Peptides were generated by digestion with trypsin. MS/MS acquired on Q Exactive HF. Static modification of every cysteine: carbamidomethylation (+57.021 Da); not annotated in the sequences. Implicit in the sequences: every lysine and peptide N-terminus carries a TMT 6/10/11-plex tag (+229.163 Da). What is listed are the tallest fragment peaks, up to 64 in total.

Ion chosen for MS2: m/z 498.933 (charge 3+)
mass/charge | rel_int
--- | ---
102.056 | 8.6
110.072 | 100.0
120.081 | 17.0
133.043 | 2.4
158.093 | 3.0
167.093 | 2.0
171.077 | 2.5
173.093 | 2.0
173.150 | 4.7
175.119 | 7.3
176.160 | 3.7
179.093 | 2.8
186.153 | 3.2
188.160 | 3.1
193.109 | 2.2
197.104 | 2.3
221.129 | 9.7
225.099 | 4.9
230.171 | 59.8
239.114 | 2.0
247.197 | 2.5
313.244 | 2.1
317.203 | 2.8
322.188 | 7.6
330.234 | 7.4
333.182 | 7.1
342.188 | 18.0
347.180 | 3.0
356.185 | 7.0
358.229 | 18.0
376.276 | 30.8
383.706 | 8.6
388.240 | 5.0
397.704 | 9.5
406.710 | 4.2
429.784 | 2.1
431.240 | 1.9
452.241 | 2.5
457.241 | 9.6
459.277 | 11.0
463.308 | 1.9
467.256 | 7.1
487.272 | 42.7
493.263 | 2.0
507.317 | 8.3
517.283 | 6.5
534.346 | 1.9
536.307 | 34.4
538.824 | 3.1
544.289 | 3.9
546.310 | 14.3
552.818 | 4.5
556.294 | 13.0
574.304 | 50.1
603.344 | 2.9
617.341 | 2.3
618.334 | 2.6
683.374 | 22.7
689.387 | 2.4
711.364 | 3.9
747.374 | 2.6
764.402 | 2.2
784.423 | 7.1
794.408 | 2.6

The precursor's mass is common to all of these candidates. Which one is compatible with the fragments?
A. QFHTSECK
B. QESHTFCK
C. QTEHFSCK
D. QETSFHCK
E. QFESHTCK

B; QESHTFCK.

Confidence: almost certain
Labelled peaks:
mz,ion
376.276,y1
536.307,y2
683.374,y3
342.188,y3++
784.423,y4
358.229,b1
487.272,b2
574.304,b3
711.364,b4
356.185,b4++
406.710,b5++
383.706,y4-H2O++
452.241,y5-H2O++
556.294,b3-H2O
347.180,b4-H2O++
397.704,b5-H2O++
330.234,a1
459.277,a2
546.310,a3
197.104,internal SH-CO
225.099,internal SH
239.114,internal HT
102.056,imm(E)
110.072,imm(H)
120.081,imm(F)
133.043,imm(C(cam))
230.171,whole tag